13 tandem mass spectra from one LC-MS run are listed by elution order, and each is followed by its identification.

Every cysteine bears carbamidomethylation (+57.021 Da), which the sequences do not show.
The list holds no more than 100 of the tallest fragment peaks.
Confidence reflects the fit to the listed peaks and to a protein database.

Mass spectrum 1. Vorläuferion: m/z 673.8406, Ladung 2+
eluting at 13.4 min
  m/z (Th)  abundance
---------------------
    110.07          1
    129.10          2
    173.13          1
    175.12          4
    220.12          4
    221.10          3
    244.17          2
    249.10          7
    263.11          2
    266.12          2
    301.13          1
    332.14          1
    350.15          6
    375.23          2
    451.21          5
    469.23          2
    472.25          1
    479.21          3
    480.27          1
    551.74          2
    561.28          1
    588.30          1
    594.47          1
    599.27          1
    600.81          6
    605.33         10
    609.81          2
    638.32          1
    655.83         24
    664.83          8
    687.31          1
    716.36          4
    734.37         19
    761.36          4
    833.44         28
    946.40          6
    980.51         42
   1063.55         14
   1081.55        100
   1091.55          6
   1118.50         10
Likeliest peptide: QHTFVETESIR
Confidence: confident, 99%
Calculated mass: 1345.6626 Da; Explained intensity: 75%; Residues whose order the peaks leave open: T7-E8, S9-I10
Assignments:
imm. H: 110.07
y1: 175.12
b2-NH3: 249.10
b2: 266.12
b3-NH3: 350.15
y3: 375.23
y5-NH3: 588.30
y10-H2O++: 600.81
y5: 605.33
y10++: 609.81
p-H2O++: 664.83
y6-H2O: 716.36
y6: 734.37
y7: 833.44
y8: 980.51
y9-H2O: 1063.55
y9: 1081.55

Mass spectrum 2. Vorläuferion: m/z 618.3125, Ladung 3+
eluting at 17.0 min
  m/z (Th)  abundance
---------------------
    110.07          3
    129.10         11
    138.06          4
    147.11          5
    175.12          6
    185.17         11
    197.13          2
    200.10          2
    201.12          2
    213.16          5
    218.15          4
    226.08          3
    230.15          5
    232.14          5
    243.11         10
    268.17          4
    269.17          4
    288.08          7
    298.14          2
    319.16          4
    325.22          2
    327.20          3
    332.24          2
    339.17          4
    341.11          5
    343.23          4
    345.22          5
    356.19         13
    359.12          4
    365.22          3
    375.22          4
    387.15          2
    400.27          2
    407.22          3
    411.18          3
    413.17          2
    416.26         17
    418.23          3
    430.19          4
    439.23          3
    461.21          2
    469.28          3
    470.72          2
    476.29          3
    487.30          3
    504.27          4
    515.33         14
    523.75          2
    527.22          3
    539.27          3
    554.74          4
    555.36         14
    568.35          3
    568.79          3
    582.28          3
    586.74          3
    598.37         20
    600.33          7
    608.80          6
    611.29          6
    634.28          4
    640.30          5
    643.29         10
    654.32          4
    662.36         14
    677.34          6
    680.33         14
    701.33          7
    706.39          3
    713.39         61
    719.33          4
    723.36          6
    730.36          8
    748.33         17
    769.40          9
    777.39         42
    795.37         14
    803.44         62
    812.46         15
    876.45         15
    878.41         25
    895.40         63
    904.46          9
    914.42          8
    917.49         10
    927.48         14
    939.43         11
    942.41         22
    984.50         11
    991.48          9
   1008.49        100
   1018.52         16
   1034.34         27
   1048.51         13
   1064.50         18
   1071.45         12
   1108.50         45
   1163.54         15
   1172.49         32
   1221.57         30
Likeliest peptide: VLNQLLTEM[+15.9949]DGM[+15.9949]NSKK
Confidence: probable, 90%
Calculated mass: 1851.9070 Da; Explained intensity: 23%; Residues whose order the peaks leave open: V1-L2, Q4-L5, G11-M12, N13-K15
Assignments:
y1-H2O: 129.10
y1: 147.11
a2: 185.17
b2: 213.16
b3: 327.20
y4: 476.29
y9-H2O++: 527.22
b5: 568.35
y10++: 586.74
y11-CH4SO++: 611.29
y11-H2O++: 634.28
y11++: 643.29
y6: 680.33
y7: 795.37
y8-CH4SO: 878.41
y8: 942.41
y9: 1071.45
y10-CH4SO: 1108.50
y10: 1172.49
y11-CH4SO: 1221.57

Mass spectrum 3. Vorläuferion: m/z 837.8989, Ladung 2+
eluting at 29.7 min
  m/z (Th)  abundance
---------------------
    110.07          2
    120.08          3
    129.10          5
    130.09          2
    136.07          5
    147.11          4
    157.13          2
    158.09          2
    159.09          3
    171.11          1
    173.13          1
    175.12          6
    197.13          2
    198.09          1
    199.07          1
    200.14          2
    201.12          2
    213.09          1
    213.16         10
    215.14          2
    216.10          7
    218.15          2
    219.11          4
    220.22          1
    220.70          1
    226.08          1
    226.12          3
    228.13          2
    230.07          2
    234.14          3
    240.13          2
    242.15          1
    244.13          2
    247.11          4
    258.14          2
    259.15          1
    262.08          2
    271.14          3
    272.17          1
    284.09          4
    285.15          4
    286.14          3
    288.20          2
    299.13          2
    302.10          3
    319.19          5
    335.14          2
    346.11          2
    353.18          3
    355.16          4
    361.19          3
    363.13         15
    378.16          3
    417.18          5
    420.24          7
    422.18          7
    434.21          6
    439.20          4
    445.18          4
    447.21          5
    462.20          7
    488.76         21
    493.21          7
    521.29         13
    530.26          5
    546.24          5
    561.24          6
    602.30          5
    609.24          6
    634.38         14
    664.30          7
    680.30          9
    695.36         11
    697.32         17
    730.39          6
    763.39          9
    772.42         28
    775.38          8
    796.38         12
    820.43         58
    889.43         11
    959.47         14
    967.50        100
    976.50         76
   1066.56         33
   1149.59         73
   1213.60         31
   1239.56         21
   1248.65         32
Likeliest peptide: TNM[+15.9949]VM[+15.9949]VFGEITTTAK
Confidence: confident, 99%
Calculated mass: 1673.8004 Da; Explained intensity: 40%; Residues whose order the peaks leave open: T1-N2, G8-E9
Assignments:
imm. F: 120.08
y1-H2O: 129.10
y1-NH3: 130.09
y1: 147.11
b2-H2O: 198.09
b2-NH3: 199.07
y2-H2O: 200.14
y2-NH3: 201.12
b2: 216.10
y2: 218.15
b3-CH4SO: 299.13
y3: 319.19
a3: 335.14
b3-NH3: 346.11
b3: 363.13
y4: 420.24
a4: 434.21
b4: 462.20
internal M[+15.9949]VM[+15.9949]V: 493.21
y5: 521.29
b5: 609.24
y6: 634.38
y8: 820.43
y9: 967.50
y10: 1066.56
y11: 1213.60

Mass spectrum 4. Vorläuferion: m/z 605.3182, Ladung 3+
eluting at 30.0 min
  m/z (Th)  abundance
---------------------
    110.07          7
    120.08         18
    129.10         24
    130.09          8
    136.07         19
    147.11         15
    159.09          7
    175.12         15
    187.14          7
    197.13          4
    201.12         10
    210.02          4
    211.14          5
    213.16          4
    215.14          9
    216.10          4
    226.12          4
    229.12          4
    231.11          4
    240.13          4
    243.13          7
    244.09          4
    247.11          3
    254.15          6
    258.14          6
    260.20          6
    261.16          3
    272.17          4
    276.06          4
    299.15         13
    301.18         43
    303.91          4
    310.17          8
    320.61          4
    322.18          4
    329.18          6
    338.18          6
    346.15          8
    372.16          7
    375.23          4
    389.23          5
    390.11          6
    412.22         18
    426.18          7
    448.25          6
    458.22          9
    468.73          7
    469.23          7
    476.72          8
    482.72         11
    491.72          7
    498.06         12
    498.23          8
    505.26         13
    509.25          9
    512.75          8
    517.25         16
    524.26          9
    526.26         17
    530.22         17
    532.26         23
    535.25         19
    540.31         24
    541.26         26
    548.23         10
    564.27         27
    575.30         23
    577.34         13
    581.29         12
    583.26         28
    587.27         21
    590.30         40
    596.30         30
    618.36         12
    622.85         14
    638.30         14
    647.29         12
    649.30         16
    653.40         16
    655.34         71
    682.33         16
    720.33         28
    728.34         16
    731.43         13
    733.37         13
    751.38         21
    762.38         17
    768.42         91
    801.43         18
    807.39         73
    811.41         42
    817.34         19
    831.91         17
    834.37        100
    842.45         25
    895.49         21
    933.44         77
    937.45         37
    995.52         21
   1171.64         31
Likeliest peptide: DLKPSNILVNANCDLK
Confidence: confident, 99%
Calculated mass: 1812.9404 Da; Explained intensity: 35%; Residues whose order the peaks leave open: D1-L2, K3-N6
Assignments:
y1-H2O: 129.10
y1-NH3: 130.09
y1: 147.11
a2: 201.12
b2: 229.12
y2: 260.20
y3: 375.23
internal NCD: 390.11
internal PSNI: 412.22
y8-H2O++: 458.22
y4-H2O: 517.25
b5-NH3: 524.26
y4: 535.25
b6-NH3: 638.30
y5: 649.30
b6: 655.34
y6: 720.33
b7-NH3: 751.38
b7: 768.42
y7-NH3: 817.34
y7: 834.37
y8: 933.44

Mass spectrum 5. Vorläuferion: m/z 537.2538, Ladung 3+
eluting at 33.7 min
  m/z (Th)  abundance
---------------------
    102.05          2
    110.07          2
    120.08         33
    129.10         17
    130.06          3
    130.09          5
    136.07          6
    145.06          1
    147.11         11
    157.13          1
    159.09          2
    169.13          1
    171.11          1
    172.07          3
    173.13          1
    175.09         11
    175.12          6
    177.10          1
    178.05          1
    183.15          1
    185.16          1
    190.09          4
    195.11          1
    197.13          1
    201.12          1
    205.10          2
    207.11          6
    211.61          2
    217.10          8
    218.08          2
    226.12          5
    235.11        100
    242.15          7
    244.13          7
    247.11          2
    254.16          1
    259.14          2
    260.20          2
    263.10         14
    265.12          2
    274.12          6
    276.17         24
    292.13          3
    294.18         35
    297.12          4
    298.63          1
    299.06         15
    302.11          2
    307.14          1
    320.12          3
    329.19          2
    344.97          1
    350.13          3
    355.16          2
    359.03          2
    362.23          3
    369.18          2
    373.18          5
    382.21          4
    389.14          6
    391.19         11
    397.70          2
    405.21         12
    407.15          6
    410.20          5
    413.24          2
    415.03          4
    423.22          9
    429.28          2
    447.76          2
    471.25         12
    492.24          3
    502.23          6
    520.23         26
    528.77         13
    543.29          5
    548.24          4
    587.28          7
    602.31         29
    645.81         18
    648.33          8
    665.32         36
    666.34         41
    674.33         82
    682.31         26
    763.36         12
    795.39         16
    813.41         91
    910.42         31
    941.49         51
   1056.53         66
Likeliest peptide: DFGSFDKFKDEFK
Confidence: confident, 99%
Calculated mass: 1608.7460 Da; Explained intensity: 74%; Residues whose order the peaks leave open: D1-F2, K9-D10
Assignments:
imm. E: 102.05
imm. F: 120.08
y1-H2O: 129.10
y1-NH3: 130.09
internal GS: 145.06
y1: 147.11
internal FG-CO: 177.10
internal FG: 205.10
a2: 235.11
internal DK: 244.13
b2: 263.10
a3: 292.13
y2: 294.18
b3-H2O: 302.11
b3: 320.12
internal SFD: 350.13
b4-H2O: 389.14
internal FDK: 391.19
y3-H2O: 405.21
b4: 407.15
y3: 423.22
y7++: 471.25
y4-H2O: 520.23
y8++: 528.77
y9++: 602.31
y10++: 645.81
y5-H2O: 648.33
y11-H2O++: 665.32
y5: 666.34
y11++: 674.33
y6-H2O: 795.39
y6: 813.41
y7: 941.49
y8: 1056.53

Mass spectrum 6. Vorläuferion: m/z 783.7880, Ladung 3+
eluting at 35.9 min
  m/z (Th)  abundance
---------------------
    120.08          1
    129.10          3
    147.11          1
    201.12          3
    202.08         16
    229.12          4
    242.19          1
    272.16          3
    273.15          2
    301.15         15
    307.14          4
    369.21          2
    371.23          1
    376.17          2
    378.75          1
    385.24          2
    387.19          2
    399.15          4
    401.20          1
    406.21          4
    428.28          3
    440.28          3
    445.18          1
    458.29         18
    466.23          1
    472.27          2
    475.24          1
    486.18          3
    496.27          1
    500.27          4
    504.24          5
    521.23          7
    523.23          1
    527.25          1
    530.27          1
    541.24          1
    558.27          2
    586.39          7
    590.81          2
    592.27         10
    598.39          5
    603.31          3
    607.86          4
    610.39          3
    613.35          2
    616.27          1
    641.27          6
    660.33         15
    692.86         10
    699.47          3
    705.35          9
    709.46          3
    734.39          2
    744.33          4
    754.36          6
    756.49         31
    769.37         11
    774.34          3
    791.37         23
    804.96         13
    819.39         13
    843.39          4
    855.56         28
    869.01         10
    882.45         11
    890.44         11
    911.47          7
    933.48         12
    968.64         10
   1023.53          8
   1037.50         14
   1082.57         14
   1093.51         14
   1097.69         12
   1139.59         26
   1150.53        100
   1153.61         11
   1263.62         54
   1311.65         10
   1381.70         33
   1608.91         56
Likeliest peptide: VETGIIKPGEDIEIVGLKPTIK
Confidence: confident, 99%
Calculated mass: 2348.3567 Da; Explained intensity: 38%; Residues whose order the peaks leave open: V1-E2, T3-G4, P8-D11, P19-I21
Assignments:
y1-H2O: 129.10
y1: 147.11
a2: 201.12
b2: 229.12
y2-H2O: 242.19
internal TGI: 272.16
b7++: 371.23
y7++: 378.75
internal TGII: 385.24
b4: 387.19
internal PGED: 399.15
internal ETGI: 401.20
y8++: 428.28
y4-H2O: 440.28
y4: 458.29
a5: 472.27
b5: 500.27
y5: 586.39
b6: 613.35
y6: 699.47
y7: 756.49
y15++: 804.96
y8: 855.56
y16++: 869.01
y9: 968.64
y10: 1097.69
b11: 1139.59
b13: 1381.70
y15: 1608.91

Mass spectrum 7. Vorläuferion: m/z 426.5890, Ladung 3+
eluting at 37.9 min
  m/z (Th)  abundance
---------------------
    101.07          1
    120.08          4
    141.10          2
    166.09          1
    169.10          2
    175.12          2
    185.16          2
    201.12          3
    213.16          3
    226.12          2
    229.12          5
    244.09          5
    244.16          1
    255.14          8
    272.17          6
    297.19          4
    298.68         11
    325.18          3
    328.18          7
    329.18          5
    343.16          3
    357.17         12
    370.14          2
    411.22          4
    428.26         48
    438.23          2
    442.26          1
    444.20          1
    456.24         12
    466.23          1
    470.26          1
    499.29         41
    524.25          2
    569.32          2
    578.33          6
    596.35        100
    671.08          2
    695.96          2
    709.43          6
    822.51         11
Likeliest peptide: GADLVIIPAGVPR
Confidence: confident, 99%
Calculated mass: 1276.7503 Da; Explained intensity: 89%; Residues whose order the peaks leave open: G1-D3, G10-V11
Assignments:
a2: 101.07
internal PA-CO: 141.10
internal PA: 169.10
y1: 175.12
internal LV-CO: 185.16
internal DL-CO: 201.12
internal LV: 213.16
internal PAG: 226.12
internal DL: 229.12
b3: 244.09
y2-NH3: 255.14
y2: 272.17
y6++: 298.68
internal PAGV: 325.18
internal DLV: 328.18
a4: 329.18
b4: 357.17
y4: 428.26
b5-H2O: 438.23
b5: 456.24
y5: 499.29
b6: 569.32
y6: 596.35
y7: 709.43
y8: 822.51

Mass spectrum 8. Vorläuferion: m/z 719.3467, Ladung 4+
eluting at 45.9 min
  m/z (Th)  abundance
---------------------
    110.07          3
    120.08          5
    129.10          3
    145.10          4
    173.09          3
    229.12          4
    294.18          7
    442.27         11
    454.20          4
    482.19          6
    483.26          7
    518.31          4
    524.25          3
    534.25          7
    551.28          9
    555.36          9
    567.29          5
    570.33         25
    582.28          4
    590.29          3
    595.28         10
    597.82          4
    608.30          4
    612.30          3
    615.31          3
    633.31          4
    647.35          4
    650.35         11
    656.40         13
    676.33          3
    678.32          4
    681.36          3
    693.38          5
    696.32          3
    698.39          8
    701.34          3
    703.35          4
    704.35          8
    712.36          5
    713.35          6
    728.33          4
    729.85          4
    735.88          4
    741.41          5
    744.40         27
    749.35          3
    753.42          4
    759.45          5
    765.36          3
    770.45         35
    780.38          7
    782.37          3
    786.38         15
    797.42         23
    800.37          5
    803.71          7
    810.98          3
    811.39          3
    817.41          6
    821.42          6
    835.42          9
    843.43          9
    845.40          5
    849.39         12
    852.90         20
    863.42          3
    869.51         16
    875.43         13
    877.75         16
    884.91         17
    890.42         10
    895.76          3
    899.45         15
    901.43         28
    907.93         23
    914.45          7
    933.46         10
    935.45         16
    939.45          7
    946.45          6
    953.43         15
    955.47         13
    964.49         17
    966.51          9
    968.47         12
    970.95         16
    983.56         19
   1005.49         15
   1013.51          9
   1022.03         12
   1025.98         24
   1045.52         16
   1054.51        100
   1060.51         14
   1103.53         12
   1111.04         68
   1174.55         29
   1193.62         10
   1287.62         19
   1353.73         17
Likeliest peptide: ATAGDTHLGGEDFDNRLVAHFVQEFK
Confidence: confident, 99%
Calculated mass: 2873.3733 Da; Explained intensity: 39%; Residues whose order the peaks leave open: A1-T2, D5-H7, G10-D14, N15-V18, Q23-E24, F25-K26
Assignments:
imm. H: 110.07
imm. F: 120.08
y1-H2O: 129.10
a2: 145.10
b2: 173.09
y2: 294.18
y4-NH3: 534.25
y4: 551.28
y5: 650.35
y18+++: 703.35
y12-NH3++: 735.88
y12++: 744.40
b8-H2O: 749.35
y6-NH3: 780.38
y6: 797.42
y23+++: 877.75
y24+++: 901.43
b18++: 935.45
b19++: 970.95
y17++: 1025.98
y18-H2O++: 1045.52
y18++: 1054.51
y19++: 1111.04
y22++: 1287.62

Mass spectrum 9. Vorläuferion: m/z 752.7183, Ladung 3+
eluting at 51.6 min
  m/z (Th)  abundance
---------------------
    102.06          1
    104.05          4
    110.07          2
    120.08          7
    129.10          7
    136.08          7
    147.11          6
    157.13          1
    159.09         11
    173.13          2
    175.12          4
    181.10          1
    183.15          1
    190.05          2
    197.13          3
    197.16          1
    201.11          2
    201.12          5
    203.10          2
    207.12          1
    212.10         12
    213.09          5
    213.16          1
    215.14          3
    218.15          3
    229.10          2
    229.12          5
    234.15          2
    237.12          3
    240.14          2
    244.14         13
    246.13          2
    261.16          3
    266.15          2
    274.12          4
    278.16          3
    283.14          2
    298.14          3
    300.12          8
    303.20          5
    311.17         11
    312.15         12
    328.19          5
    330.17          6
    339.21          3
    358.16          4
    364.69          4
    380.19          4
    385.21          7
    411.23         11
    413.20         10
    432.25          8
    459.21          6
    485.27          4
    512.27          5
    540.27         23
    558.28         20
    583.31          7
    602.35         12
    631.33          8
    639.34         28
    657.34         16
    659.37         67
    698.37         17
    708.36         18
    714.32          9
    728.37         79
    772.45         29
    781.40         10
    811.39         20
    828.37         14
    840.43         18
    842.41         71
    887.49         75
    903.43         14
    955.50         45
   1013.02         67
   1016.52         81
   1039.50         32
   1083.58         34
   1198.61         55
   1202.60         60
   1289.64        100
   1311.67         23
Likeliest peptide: ETVVEVPNVSWEDIGGLEGVK
Confidence: confident, 99%
Calculated mass: 2255.1321 Da; Explained intensity: 52%; Residues whose order the peaks leave open: E1-V3, V4-E5, P7-V9, G16-L17, G19-V20
Assignments:
a1: 102.06
y1-H2O: 129.10
y1: 147.11
imm. W: 159.09
internal TV-CO: 173.13
internal VP: 197.13
internal TV: 201.12
a2: 203.10
internal PN: 212.10
b2-H2O: 213.09
internal VE: 229.12
internal SW-CO: 246.13
internal SW: 274.12
y3: 303.20
internal VPN: 311.17
b3-H2O: 312.15
internal VVE: 328.19
b3: 330.17
internal EDI: 358.16
b4-H2O: 411.23
y4: 432.25
b5-H2O: 540.27
b5: 558.28
y6: 602.35
b6-H2O: 639.34
b6: 657.34
y7: 659.37
y8: 772.45
y9: 887.49
y18-NH3++: 955.50
y10: 1016.52
y11: 1202.60
y12: 1289.64

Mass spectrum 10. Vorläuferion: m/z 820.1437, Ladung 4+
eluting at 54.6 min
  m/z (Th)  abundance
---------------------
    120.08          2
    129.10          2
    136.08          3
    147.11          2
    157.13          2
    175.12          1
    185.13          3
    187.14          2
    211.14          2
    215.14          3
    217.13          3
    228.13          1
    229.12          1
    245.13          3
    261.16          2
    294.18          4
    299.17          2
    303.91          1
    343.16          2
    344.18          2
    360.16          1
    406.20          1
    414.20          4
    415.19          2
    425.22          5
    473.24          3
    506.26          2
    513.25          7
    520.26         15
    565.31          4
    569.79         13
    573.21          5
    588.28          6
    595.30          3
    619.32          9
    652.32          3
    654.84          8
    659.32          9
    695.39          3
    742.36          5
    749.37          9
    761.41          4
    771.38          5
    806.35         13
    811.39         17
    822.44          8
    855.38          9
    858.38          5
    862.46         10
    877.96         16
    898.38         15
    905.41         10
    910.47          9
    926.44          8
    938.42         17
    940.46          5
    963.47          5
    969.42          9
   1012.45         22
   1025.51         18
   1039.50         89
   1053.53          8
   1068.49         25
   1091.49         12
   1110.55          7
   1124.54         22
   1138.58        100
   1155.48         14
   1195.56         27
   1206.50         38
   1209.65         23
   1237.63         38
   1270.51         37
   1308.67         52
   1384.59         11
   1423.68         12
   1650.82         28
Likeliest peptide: IAEERPDVEVVAINDPFIDGEYM[+15.9949]AYMFK
Confidence: confident, 99%
Calculated mass: 3276.5359 Da; Explained intensity: 68%; Residues whose order the peaks leave open: I1-A2, E3-D7, I13-D15, P16-I18, G20-E21
Assignments:
imm. F: 120.08
y1-H2O: 129.10
imm. Y: 136.08
y1: 147.11
a2: 157.13
b2: 185.13
internal PF-CO: 217.13
internal IN: 228.13
internal VE: 229.12
internal PF: 245.13
internal FI: 261.16
y2: 294.18
internal IND: 343.16
b7++: 406.20
internal AIND: 414.20
internal EER: 415.19
y3: 425.22
internal DPFI: 473.24
b9++: 520.26
b10++: 569.79
y4: 588.28
b11++: 619.32
b12++: 654.84
y5: 659.32
y6-CH4SO: 742.36
y6: 806.35
b7: 811.39
b8: 910.47
y7: 969.42
y17-NH3++: 1012.45
b9: 1039.50
b19-NH3++: 1053.53
y9-CH4SO: 1091.49
b10: 1138.58
y9: 1155.48
y10-CH4SO: 1206.50
a11: 1209.65
b11: 1237.63
y10: 1270.51
b12: 1308.67
b15: 1650.82

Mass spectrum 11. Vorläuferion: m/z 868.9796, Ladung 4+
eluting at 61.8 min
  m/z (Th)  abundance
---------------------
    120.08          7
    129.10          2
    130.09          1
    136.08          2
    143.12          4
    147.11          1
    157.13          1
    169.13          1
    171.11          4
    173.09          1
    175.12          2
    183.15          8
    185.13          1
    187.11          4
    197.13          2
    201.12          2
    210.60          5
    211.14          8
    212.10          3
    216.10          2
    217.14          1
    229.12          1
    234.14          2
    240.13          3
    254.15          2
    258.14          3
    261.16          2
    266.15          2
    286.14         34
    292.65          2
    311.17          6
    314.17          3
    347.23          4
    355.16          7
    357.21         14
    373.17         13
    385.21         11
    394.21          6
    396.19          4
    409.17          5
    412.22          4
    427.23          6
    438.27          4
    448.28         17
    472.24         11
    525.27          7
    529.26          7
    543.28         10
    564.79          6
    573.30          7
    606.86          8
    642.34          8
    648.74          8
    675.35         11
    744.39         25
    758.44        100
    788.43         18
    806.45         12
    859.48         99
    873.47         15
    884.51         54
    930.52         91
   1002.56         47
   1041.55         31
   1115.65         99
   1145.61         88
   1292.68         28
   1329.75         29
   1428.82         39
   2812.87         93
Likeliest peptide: GLDVSAVDVPVIGGHAGVTILPLFSQATPNVTLSK
Confidence: probable, 90%
Calculated mass: 3471.8977 Da; Explained intensity: 57%; Residues whose order the peaks leave open: G1-L2, D8-A16, G17-L23, S25-Q26, P29-V31
Assignments:
imm. F: 120.08
y1-H2O: 129.10
y1-NH3: 130.09
a2: 143.12
y1: 147.11
internal VP-CO: 169.13
b2: 171.11
internal AT: 173.09
internal LP-CO: 183.15
internal VS: 187.11
internal VP: 197.13
internal VT: 201.12
internal LP: 211.14
internal PN: 212.10
internal SQ: 216.10
internal LD: 229.12
y2: 234.14
a3: 258.14
internal LF: 261.16
b3: 286.14
internal PNV: 311.17
y3: 347.23
a4: 357.21
internal DVSA: 373.17
b4: 385.21
y4: 448.28
b5: 472.24
b6-H2O: 525.27
b6: 543.28
y11-NH3++: 564.79
y11++: 573.30
b7: 642.34
b16++: 744.39
y7: 758.44
y8: 859.48
y9: 930.52
y10-NH3: 1041.55
y11: 1145.61
y12: 1292.68

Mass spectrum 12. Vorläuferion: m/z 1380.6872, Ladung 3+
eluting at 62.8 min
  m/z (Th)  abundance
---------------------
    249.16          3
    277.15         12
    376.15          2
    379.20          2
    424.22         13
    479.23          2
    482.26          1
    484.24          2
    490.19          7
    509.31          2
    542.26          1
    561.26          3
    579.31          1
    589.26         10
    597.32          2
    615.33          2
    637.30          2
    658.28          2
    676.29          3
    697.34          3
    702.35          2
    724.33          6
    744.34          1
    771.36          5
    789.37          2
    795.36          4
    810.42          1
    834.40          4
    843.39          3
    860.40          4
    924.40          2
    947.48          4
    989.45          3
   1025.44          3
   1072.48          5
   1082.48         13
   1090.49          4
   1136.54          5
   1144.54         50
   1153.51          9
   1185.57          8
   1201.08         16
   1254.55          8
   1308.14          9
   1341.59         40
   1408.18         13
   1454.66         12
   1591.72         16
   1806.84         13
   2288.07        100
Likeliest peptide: LYFLPDYNVSLAETIIPAAELSQHISTAGTEASGTSNMK
Confidence: confident, 99%
Calculated mass: 4139.0409 Da; Explained intensity: 85%; Residues whose order the peaks leave open: L1-Y2, L4-L11, A12-E13, T14-I15, P17-L21, G34-T35, S36-K39
Assignments:
a2: 249.16
b2: 277.15
internal PDY: 376.15
b3: 424.22
y4: 479.23
internal PDYN: 490.19
internal PDYNV: 589.26
y6: 637.30
internal PDYNVS: 676.29
y7: 724.33
y8: 795.36
y17++: 860.40
y9: 924.40
y10: 1025.44
y11: 1082.48
y23++: 1144.54
y12: 1153.51
y24++: 1201.08
y13: 1254.55
y26++: 1308.14
y14: 1341.59
y28++: 1408.18
y15: 1454.66
y16: 1591.72
y18: 1806.84
y23: 2288.07

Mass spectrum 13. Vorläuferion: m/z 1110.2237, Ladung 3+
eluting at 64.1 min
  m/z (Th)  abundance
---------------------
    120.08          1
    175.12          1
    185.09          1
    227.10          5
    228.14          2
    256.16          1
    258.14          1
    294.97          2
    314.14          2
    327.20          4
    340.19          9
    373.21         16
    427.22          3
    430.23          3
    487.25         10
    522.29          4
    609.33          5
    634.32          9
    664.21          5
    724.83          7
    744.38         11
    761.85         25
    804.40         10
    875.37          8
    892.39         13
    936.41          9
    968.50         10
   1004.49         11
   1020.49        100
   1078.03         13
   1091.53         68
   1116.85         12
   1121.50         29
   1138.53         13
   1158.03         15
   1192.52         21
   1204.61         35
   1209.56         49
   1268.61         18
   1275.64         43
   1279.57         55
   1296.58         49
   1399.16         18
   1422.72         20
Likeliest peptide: QDGNPATHAFVASPEIVTAFAIAGDLTFNPEK
Confidence: probable, 90%
Calculated mass: 3327.6412 Da; Explained intensity: 78%; Residues whose order the peaks leave open: Q1-A9, F10-V11, I16-A19, G24-T27, P30-K32
Assignments:
imm. F: 120.08
internal SP: 185.09
internal PE: 227.10
internal AIA: 256.16
y2-H2O: 258.14
internal SPE: 314.14
y3: 373.21
y4: 487.25
y5: 634.32
b15++: 761.85
b9-NH3: 875.37
b9: 892.39
y18++: 968.50
y9: 1020.49
y10: 1091.53
b11-NH3: 1121.50
b11: 1138.53
b12-NH3: 1192.52
y11: 1204.61
b12: 1209.56
y12: 1275.64
b13-NH3: 1279.57
b13: 1296.58
y13: 1422.72

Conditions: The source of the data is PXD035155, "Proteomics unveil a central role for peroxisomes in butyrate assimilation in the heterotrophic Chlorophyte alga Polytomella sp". The sample material stems from Polytomella sp. SAG 198.80. Sample details: strain: SAG 198.80; material: cells; medium: HAP medium with acetate (1 gC/L); time: exponential growth phase. The peptides result from digestion with trypsin. Instrument used: Q Exactive HF.